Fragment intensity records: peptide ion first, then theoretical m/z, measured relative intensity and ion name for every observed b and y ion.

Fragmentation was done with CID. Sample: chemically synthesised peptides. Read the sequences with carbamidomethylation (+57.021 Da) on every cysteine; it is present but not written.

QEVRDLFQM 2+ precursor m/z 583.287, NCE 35
- (508.762,100) b(8)++
- (888.457,44) b(7)
- (278.117,23) y(2)
- (741.389,21) b(6)
- (425.185,18) y(3)
- (908.466,10) y(7)
- (444.732,10) b(7)++
- (809.397,8) y(6)
- (1016.516,7) b(8)
- (538.269,6) y(4)
- (513.278,5) b(4)
- (258.108,5) b(2)
- (628.305,4) b(5)
- (357.177,4) b(3)
- (519.258,3) y(8)++
- (653.296,3) y(5)
- (371.198,1) b(6)++
- (1037.508,1) y(8)
- (454.737,1) y(7)++
- (405.202,1) y(6)++
- (257.143,1) b(4)++

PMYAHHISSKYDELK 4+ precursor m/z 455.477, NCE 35
- (530.935,100) y(13)+++
- (407.215,62) y(10)+++
- (574.615,55) y(14)+++
- (260.197,25) y(2)
- (541.790,20) y(9)++
- (667.330,17) y(5)
- (477.556,16) b(12)+++
- (504.266,15) y(4)
- (485.248,14) y(8)++
- (369.163,14) b(6)++
- (600.260,14) b(5)
- (439.213,14) b(11)+++
- (610.320,13) y(10)++
- (576.785,11) b(10)++
- (714.367,10) y(12)++
- (334.169,9) y(5)++
- (425.705,8) b(7)++
- (229.101,8) b(2)
- (389.239,7) y(3)
- (476.581,7) y(12)+++
- (558.264,6) b(14)+++
- (512.737,5) b(9)++
- (147.113,5) y(1)
- (398.216,5) y(6)++
- (715.830,4) b(12)++
- (469.221,4) b(8)++
- (300.634,3) b(5)++
- (463.201,3) b(4)
- (678.849,3) y(11)++
- (392.164,3) b(3)
- (737.319,2) b(6)
- (795.425,2) y(6)
- (795.899,2) y(13)++
- (658.316,2) b(11)++
- (246.444,2) b(6)+++
- (284.139,1) b(7)+++
- (313.150,1) b(8)+++
- (323.834,1) y(8)+++
- (882.457,1) y(7)
- (850.403,1) b(7)
- (937.435,1) b(8)
- (969.489,1) y(8)
- (195.123,1) y(3)++
- (861.419,1) y(14)++
- (1024.467,1) b(9)

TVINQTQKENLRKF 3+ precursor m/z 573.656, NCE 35
- (759.923,100) y(12)++
- (703.381,21) y(11)++
- (556.309,6) b(5)
- (677.409,4) y(5)
- (201.123,3) b(2)
- (646.359,3) y(10)++
- (777.442,3) b(13)++
- (582.330,2) y(9)++
- (467.777,1) y(7)++
- (809.457,1) y(13)++
- (339.208,1) y(5)++
- (314.207,1) b(3)
- (563.366,1) y(4)
- (450.282,1) y(3)
- (806.452,1) y(6)
- (403.730,1) y(6)++
- (294.181,1) y(2)
- (1042.553,1) b(9)
- (428.250,1) b(4)
- (1163.653,1) y(9)
- (635.344,1) b(11)++
- (934.547,1) y(7)
- (913.510,1) b(8)
- (166.086,1) y(1)
- (785.415,1) b(7)
- (457.259,1) b(8)++
- (578.801,1) b(10)++
- (657.357,1) b(6)

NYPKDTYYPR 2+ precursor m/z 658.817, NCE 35
- (520.264,100) y(8)++
- (1039.521,45) y(8)
- (814.373,20) y(6)
- (699.346,12) y(5)
- (601.796,7) y(9)++
- (618.288,5) b(5)
- (942.468,5) y(7)
- (471.738,4) y(7)++
- (435.235,3) y(3)
- (278.114,3) b(2)
- (598.298,3) y(4)
- (272.172,3) y(2)
- (375.166,2) b(3)
- (1045.463,1) b(8)
- (503.261,1) b(4)
- (882.399,1) b(7)
- (719.336,1) b(6)
- (523.235,1) b(8)++
- (1142.515,1) b(9)
- (441.703,1) b(7)++
- (360.172,1) b(6)++
- (1202.584,1) y(9)

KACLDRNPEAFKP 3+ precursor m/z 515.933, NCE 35
- (715.864,100) b(12)++
- (651.817,47) b(11)++
- (673.830,28) y(11)++
- (709.348,24) y(12)++
- (478.243,12) b(8)++
- (479.759,12) y(8)++
- (462.271,10) y(4)
- (578.282,9) b(10)++
- (473.254,5) b(4)
- (588.281,4) b(5)
- (429.716,4) b(7)++
- (391.234,3) y(3)
- (688.366,3) y(6)
- (542.764,3) b(9)++
- (858.425,2) b(7)
- (593.814,2) y(10)++
- (1155.557,2) b(10)
- (244.166,2) y(2)
- (1302.626,2) b(11)
- (537.272,2) y(9)++
- (744.382,2) b(6)
- (372.695,1) b(6)++
- (802.409,1) y(7)
- (591.314,1) y(5)
- (360.170,1) b(3)
- (344.687,1) y(6)++
- (200.139,1) b(2)
- (958.510,1) y(8)
- (1084.520,1) b(9)
- (296.160,1) y(5)++
- (237.131,1) b(4)++
- (955.478,1) b(8)
- (196.121,1) y(3)++
- (1073.537,1) y(9)
- (1186.621,1) y(10)

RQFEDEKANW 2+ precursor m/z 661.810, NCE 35
- (676.305,100) b(5)
- (805.348,59) b(6)
- (559.765,56) b(9)++
- (933.442,44) b(7)
- (647.315,40) y(5)
- (1004.480,37) b(8)
- (561.278,31) b(4)
- (502.743,28) b(8)++
- (319.140,14) y(2)
- (285.167,11) b(2)
- (518.272,10) y(4)
- (432.235,8) b(3)
- (762.342,6) y(6)
- (390.177,5) y(3)
- (467.225,5) b(7)++
- (519.730,4) y(8)++
- (205.097,4) y(1)
- (1118.522,2) b(9)
- (1166.511,2) y(9)
- (1038.453,1) y(8)
- (891.384,1) y(7)
- (403.177,1) b(6)++
- (446.196,1) y(7)++
- (324.161,1) y(5)++